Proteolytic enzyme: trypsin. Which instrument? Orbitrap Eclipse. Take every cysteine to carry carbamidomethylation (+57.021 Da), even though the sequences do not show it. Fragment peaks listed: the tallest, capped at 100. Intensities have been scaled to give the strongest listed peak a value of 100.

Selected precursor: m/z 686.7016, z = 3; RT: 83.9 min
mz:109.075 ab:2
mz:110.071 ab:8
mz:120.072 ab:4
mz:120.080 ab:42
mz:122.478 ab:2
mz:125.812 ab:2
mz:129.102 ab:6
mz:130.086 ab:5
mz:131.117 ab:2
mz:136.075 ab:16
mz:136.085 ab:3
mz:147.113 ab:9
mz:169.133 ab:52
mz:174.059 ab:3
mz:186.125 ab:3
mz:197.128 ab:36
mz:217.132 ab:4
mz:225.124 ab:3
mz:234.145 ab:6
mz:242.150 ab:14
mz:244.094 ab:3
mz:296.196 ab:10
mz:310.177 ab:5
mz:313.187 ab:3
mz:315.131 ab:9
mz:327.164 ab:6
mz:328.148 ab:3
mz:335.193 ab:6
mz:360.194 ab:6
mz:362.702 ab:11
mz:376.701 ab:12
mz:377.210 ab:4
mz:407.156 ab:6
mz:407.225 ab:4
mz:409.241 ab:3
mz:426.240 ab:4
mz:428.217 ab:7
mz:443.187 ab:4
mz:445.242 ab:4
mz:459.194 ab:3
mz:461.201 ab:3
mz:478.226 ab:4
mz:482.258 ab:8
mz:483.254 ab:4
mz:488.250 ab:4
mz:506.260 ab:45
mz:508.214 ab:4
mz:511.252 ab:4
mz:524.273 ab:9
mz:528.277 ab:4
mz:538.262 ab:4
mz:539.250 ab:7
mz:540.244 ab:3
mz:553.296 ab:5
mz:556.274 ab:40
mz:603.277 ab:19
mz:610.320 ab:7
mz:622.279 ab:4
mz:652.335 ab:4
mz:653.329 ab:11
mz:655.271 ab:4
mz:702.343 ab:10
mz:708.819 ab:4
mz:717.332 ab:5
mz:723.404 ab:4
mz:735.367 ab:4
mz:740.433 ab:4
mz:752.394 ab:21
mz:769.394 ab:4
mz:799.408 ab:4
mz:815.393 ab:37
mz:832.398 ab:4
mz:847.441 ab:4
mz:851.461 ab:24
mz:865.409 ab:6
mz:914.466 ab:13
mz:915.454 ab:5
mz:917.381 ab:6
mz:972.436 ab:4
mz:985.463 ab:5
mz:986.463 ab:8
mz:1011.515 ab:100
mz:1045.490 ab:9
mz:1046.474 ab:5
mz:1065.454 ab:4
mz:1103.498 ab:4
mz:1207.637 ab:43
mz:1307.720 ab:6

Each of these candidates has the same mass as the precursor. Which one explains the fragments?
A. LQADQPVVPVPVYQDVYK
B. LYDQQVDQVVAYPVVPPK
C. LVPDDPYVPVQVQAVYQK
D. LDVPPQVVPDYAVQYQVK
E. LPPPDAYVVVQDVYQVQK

Candidate A. b and y ions matched to peaks: 17 for A, 1 for B, 2 for C, 1 for D and 1 for E.

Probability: 0.99
What each peak is:
147.113 y(1)
310.177 y(2)
409.241 y(3)
524.273 y(4)
652.335 y(5)
815.393 y(6)
914.466 y(7)
1011.515 y(8)
506.260 y(8) 2+
1207.637 y(10)
242.150 b(2)
313.187 b(3)
428.217 b(4)
556.274 b(5)
653.329 b(6)
752.394 b(7)
851.461 b(8)
129.102 y(1)-H2O
130.086 y(1)-NH3
225.124 b(2)-NH3
538.262 b(5)-H2O
539.250 b(5)-NH3
735.367 b(7)-NH3
528.277 a(5)
169.133 internal-PV-CO
197.128 internal-PV
244.094 internal-DQ
296.196 internal-PVV
315.131 internal-QAD
360.194 internal-PVY
407.156 internal-YQD
443.187 internal-QADQ
488.250 internal-PVYQ
603.277 internal-PVYQD
702.343 internal-PVYQDV
136.075 immonium Y
Probably mixed in: FPGTHDFFDFVHNHGGYTNAFTSK/4 at m/z 686.56, with y(2) 234.145, y(3) 335.193, y(4) 482.258, y(5) 553.296, y(10) 1045.490